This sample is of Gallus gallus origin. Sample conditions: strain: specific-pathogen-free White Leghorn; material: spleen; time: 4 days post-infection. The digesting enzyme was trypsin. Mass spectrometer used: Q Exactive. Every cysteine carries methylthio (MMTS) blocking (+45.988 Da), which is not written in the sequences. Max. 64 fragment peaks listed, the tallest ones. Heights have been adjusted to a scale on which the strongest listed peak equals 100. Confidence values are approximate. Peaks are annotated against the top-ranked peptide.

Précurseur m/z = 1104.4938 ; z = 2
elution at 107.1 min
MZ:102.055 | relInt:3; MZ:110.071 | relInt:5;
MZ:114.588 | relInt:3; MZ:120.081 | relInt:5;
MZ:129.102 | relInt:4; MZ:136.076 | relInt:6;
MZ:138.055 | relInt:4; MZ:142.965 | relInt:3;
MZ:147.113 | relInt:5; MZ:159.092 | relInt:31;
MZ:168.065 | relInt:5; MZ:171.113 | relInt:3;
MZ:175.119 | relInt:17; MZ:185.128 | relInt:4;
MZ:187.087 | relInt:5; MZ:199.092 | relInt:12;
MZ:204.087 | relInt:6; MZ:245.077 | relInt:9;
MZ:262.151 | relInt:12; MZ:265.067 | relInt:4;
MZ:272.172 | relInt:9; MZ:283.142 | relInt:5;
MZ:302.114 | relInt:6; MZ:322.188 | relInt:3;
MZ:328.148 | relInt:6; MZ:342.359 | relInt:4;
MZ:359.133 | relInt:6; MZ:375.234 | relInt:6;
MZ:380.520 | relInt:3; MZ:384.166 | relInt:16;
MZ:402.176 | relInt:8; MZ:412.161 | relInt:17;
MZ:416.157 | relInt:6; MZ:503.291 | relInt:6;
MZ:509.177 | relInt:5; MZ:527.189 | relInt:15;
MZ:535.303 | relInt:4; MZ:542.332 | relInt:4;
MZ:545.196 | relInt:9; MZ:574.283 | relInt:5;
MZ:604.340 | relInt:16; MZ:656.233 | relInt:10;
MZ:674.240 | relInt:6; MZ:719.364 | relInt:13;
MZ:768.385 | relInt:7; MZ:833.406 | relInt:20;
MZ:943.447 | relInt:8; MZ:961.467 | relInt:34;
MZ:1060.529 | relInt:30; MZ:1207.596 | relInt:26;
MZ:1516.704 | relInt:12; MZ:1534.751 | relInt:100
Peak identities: y1 at 175.119, y2 at 262.151, y3 at 375.234, y4 at 503.291, y5 at 604.340, y6 at 719.364, y7 at 833.406, y8 at 961.467, y9 at 1060.529, y10 at 1207.596, y13 at 1534.751, b5 at 545.196, b6 at 674.240, y8-H2O at 943.447, b4-H2O at 412.161, b5-H2O at 527.189, b6-H2O at 656.233, a1 at 102.055, int(DE) at 245.077, int(WD) at 302.114, int(EPT) at 328.148, int(GWD) at 359.133, int(GGWD) at 416.157, int(PTEFV) at 574.283, immonium F at 120.081, immonium W at 159.092
Proposed sequence: EGGWDEPTEFVQNDTQLSR, 99%
Modifications: none; Elemental formula: C94H138N26O36; Error: -1.7 ppm; Share of listed intensity explained: 74%; Cleavages seen: 12 of 18; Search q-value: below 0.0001; From protein: IQ motif containing GTPase activating protein 3 (IQGAP1, A0A8V0WZC4); Species: Gallus gallus; Measured neutral mass: 2206.973 Da